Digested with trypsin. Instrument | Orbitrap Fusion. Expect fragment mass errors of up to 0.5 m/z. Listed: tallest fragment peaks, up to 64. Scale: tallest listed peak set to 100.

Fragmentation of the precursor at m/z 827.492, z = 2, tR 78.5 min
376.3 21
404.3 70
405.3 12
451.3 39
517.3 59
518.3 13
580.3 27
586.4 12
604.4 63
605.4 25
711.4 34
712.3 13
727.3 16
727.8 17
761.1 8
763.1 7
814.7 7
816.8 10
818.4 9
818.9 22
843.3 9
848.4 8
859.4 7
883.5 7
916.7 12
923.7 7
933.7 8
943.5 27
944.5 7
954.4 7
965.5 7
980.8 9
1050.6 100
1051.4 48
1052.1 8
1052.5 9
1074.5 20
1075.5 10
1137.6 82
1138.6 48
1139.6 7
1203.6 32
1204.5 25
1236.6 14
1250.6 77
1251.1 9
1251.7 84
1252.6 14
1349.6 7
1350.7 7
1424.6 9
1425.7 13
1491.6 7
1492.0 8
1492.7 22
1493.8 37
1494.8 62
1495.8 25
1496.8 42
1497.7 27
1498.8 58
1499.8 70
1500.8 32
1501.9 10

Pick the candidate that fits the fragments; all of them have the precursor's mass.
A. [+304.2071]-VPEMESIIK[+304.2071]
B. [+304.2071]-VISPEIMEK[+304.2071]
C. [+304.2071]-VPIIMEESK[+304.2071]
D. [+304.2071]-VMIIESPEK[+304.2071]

It's B: [+304.2071]-VISPEIMEK[+304.2071]. The counts of b and y ions that match are 5 for A, 12 for B, 5 for C and 7 for D.

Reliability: secure
Fragment assignments: 451.3 is y1+ | 580.3 is y2+ | 711.4 is y3+ | 1050.6 is y6+ | 1137.6 is y7+ | 1250.6 is y8+ | 404.3 is b1+ | 517.3 is b2+ | 604.4 is b3+ | 943.5 is b6+ | 1074.5 is b7+ | 1203.6 is b8+ | 586.4 is b3-H2O+ | 376.3 is a1+ | 818.4 is precursor-H2O++ | 405.3 is b1+ isotope | 518.3 is b2+ isotope | 605.4 is b3+ isotope | 712.3 is y3+ isotope | 944.5 is b6+ isotope | 1051.4 is y6+ isotope | 1075.5 is b7+ isotope | 1138.6 is y7+ isotope | 1204.5 is b8+ isotope